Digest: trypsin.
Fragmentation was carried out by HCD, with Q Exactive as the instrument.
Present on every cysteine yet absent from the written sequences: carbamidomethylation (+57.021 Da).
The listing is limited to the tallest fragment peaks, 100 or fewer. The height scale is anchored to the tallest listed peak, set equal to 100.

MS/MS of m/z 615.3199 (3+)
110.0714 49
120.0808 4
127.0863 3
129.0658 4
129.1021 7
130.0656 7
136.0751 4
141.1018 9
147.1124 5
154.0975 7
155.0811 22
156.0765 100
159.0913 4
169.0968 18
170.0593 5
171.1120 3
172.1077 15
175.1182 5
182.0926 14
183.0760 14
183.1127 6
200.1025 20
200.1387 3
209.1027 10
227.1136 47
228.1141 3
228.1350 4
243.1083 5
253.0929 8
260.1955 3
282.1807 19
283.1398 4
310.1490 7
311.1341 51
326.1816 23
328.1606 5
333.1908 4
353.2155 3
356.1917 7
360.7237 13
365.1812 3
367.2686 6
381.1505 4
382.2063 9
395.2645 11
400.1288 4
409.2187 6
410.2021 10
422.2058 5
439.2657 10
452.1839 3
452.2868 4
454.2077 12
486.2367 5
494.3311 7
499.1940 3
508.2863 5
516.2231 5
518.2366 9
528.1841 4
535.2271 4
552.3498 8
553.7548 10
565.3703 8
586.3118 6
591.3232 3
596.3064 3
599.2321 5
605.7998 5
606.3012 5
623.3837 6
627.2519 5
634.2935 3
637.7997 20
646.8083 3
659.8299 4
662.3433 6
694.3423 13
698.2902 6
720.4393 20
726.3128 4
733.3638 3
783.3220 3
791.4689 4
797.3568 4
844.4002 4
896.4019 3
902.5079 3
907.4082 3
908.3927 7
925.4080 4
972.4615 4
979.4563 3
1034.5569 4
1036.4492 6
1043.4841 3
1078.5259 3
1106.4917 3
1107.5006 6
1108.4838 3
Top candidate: QAQVVM(+15.99)HDQAPALIVAH (prob. 0.99)
Molecular formula: C80H130N24O24S | Theoretical neutral mass: 1842.9411 Da | Mass error: -1.7 ppm | Backbone bonds with an ion: 13 of 16 | Measured neutral mass: 1842.938 Da | Specificity: one end was not made by the enzyme
Ion assignments: 156.08 y1; 227.11 y2; 326.18 y3; 439.27 y4; 552.35 y5; 623.38 y6; 720.44 y7; 360.72 y7++; 791.47 y8; 1034.56 y10; 586.31 y11++; 659.83 y12++; 200.10 b2; 328.16 b3; 646.81 b12++; 209.10 y2-H2O; 902.51 y9-NH3; 182.09 b2-H2O; 183.08 b2-NH3; 310.15 b3-H2O; 311.13 b3-NH3; 409.22 b4-H2O; 410.20 b4-NH3; 508.29 b5-H2O; 907.41 b8-H2O; 908.39 b8-NH3; 454.21 b8-H2O++; 1036.45 b9-NH3; 518.24 b9-H2O++; 553.75 b10-H2O++; 637.80 b12-H2O++; 694.34 b13-H2O++; 172.11 a2; 141.10 internal AP-CO; 169.10 internal AP; 171.11 internal VA; 200.14 internal QV-CO; 228.14 internal QV; 253.09 internal HD; 282.18 internal PAL; 353.22 internal APAL; 381.15 internal HDQ; 395.26 internal PALI; 400.13 internal M(+15.99)HD; 494.33 internal PALIV; 499.19 internal VM(+15.99)HD; 528.18 internal M(+15.99)HDQ; 565.37 internal PALIVA; 110.07 Imm-H